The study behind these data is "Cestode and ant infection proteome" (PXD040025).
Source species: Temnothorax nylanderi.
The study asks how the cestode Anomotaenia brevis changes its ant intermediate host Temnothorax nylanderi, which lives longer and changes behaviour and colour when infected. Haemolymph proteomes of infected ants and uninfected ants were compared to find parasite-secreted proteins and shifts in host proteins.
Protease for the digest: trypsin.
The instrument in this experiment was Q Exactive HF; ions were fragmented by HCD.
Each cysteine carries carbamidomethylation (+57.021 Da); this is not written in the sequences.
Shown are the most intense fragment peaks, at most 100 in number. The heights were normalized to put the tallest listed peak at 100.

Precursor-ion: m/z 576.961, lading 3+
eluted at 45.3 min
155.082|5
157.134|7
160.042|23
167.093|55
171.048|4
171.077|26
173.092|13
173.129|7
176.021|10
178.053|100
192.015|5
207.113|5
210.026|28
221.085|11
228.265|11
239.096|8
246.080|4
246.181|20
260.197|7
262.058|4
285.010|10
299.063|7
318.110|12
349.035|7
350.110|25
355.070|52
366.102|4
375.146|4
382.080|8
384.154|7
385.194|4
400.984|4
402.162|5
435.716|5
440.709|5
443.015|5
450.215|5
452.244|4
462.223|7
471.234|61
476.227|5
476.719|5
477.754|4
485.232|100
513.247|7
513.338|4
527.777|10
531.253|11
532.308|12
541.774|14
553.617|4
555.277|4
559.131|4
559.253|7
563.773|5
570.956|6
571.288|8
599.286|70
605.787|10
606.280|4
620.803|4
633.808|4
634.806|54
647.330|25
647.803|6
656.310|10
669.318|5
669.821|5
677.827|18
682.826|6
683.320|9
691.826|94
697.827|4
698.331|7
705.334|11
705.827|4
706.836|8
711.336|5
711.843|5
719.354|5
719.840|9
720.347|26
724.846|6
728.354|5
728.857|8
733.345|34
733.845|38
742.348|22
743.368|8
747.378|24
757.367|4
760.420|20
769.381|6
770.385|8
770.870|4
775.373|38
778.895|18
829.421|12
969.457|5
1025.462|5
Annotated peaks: none made
Top hit: no confident match
Neutral mass: 1727.861 Da